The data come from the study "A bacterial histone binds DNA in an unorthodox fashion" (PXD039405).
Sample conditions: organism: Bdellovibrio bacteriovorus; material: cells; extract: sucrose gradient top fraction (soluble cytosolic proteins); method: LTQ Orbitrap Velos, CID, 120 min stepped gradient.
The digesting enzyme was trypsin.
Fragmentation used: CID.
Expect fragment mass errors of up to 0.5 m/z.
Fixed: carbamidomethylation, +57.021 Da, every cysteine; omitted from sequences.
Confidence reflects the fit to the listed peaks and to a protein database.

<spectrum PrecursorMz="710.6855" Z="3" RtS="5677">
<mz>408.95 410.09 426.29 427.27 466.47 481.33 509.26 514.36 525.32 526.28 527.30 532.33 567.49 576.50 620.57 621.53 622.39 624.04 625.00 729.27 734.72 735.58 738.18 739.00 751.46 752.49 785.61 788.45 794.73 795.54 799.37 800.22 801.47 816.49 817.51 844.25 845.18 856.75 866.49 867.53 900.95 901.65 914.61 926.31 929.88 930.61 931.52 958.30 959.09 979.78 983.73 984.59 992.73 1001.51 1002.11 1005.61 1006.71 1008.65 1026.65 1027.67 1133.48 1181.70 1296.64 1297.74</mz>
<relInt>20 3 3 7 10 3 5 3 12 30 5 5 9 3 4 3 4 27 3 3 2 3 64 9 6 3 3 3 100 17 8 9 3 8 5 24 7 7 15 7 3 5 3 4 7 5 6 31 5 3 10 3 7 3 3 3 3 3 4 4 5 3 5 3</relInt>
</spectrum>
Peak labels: 408.95 is y8++; 466.47 is y9++; 514.36 is y4-H2O+; 525.32 is b6-H2O+; 526.28 is b6-NH3+; 527.30 is b6-NH3+ M+1; 532.33 is y4+; 567.49 is y11++; 624.04 is y12++; 738.18 is y14++; 751.46 is b8-H2O+; 794.73 is y15++; 800.22 is b17++; 816.49 is y8+; 817.51 is y8+ M+1; 844.25 is y16++; 866.49 is b9-H2O+; 867.53 is b9-H2O+ M+1; 900.95 is y17++; 931.52 is y9+; 958.30 is y19++; 983.73 is b20-H2O++; 1001.51 is y20++; 1133.48 is y11+
Shortlist:
  QSGGNVIIDISDDGGGINRDK	secure
Modifications: none
Calculated monoisotopic mass: 2129.0349 Da
Precursor mass error: -0.1 ppm
Backbone bonds with an ion: 11 of 20
From protein: histidine kinase (B9G79_02145, A0A1Z3N4Q8)
Residues the ladder does not order: I8-D9, S11-D12, G14-I17, N18-K21